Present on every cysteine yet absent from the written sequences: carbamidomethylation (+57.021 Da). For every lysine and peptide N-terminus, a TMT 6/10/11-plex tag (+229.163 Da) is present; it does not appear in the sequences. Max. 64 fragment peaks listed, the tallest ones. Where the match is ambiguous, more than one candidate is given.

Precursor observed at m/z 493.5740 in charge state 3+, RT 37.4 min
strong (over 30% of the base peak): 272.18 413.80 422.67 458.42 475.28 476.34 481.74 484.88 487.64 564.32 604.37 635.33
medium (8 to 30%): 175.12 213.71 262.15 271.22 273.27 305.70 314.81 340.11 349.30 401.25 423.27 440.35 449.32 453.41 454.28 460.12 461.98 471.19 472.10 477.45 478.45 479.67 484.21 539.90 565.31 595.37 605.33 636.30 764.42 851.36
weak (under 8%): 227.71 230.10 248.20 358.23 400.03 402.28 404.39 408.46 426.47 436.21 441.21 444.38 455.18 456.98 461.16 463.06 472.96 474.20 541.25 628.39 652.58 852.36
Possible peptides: {"SHSSSEAYEPR": "99%"}
Monoisotopic mass: 1477.7000 Da; Precursor mass error: +0.1 ppm; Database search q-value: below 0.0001; Source protein: Protein AHNAK2 (AHNAK2, Q8IVF2); Protein positions: 278-288; Organism: Homo sapiens
Explained peaks:
* 175.12 = y1
* 227.71 = b2^2
* 271.22 = b3^2
* 272.18 = y2
* 314.81 = b4^2
* 349.30 = b5-H2O^2
* 358.23 = b5^2
* 401.25 = y3
* 402.28 = y3 13C
* 413.80 = b6-H2O^2
* 422.67 = b6^2
* 436.21 = b2-H2O
* 449.32 = b7-H2O^2
* 454.28 = b2
* 455.18 = b2 13C
* 458.42 = b7^2
* 487.64 = p-H2O^3
* 539.90 = b8^2
* 541.25 = b3
* 564.32 = y4
* 565.31 = y4 13C
* 595.37 = b9-H2O^2
* 604.37 = b9^2
* 628.39 = b4
* 635.33 = y5
* 636.30 = y5 13C
* 764.42 = y6
* 851.36 = y7
* 852.36 = y7 13C

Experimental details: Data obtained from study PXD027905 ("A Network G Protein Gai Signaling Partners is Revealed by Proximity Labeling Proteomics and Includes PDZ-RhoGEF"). The sample derives from Homo sapiens. Digestion protease: trypsin. Instrument: Orbitrap Fusion (fragmentation by CID). Fragment masses are of low resolution, good to about 0.5 m/z.